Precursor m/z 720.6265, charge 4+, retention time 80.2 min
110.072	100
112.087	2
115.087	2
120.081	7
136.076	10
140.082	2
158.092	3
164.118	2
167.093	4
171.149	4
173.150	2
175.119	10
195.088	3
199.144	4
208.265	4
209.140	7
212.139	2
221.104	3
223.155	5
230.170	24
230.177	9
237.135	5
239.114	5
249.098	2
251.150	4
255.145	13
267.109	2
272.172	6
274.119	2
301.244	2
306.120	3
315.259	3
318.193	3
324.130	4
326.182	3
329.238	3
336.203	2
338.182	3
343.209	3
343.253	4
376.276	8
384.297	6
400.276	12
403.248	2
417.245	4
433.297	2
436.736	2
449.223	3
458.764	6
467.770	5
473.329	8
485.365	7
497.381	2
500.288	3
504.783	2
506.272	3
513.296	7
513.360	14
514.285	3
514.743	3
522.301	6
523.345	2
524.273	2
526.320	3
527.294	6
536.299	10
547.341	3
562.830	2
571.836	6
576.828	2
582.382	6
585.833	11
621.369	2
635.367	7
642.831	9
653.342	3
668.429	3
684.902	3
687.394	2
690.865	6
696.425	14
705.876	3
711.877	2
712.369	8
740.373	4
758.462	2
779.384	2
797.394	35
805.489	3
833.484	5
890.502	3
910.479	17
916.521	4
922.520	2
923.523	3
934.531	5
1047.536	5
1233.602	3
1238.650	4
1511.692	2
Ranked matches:
1. (+229.16)-LGIS(-18.01)NHTHVVVYDGEHLGSFYAPR (0.90)
Calculated monoisotopic mass: 2878.4718 Da | Explained intensity: 74% | Backbone bonds with an ion: 21 of 23 | Protein match: Thiosulfate sulfurtransferase (TST, Q16762) | Protein positions: 88-111 | Precursor neutral mass: 2878.477 Da | Order not fixed by the main ion series: Y12-D13, G14-E15
Labelled peaks: 175.119 y1+; 272.172 y2+; 343.209 y3+; 506.272 y4+; 653.342 y5+; 740.373 y6+; 797.394 y7+; 910.479 y8+; 1047.536 y9+; 524.273 y9++; 1233.602 y11+; 1511.692 y13+; 343.253 b1+; 400.276 b2+; 513.360 b3+; 582.382 b4+; 696.425 b5+; 833.484 b6+; 417.245 b6++; 934.531 b7+; 467.770 b7++; 536.299 b8++; 585.833 b9++; 635.367 b10++; 684.902 b11++; 158.092 y1-NH3+; 255.145 y2-NH3+; 326.182 y3-NH3+; 779.384 y7-H2O+; 916.521 b7-H2O+; 458.764 b7-H2O++; 527.294 b8-H2O++; 576.828 b9-H2O++; 315.259 a1+; 485.365 a3+; 668.429 a5+; 805.489 a6+; 171.149 internal VV-CO; 199.144 internal VV; 209.140 internal HV-CO; 221.104 internal HT-H2O; 223.155 internal HL-CO; 237.135 internal HV; 239.114 internal HT; 249.098 internal EH-H2O; 251.150 internal HL; 267.109 internal EH; 306.120 internal GEH-H2O; 324.130 internal GEH; 336.203 internal HVV; 338.182 internal THV; 110.072 immonium H; 112.087 immonium R-NH3; 120.081 immonium F; 136.076 immonium Y; 230.170 tag ion

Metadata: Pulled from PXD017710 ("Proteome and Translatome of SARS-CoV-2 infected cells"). Biological source: Homo sapiens. Methanol/chloroform precipitation, urea lysis, LysC/trypsin digestion, C18 SepPak desalting, TMT labelling, pooling, high-pH reversed-phase fractionation (8 fractions); Q Exactive HF. Sample details: run type: fraction series; material: cells; fraction: 7. Enzyme used for proteolysis: trypsin. Fragmentation: HCD; instrument: Q Exactive HF.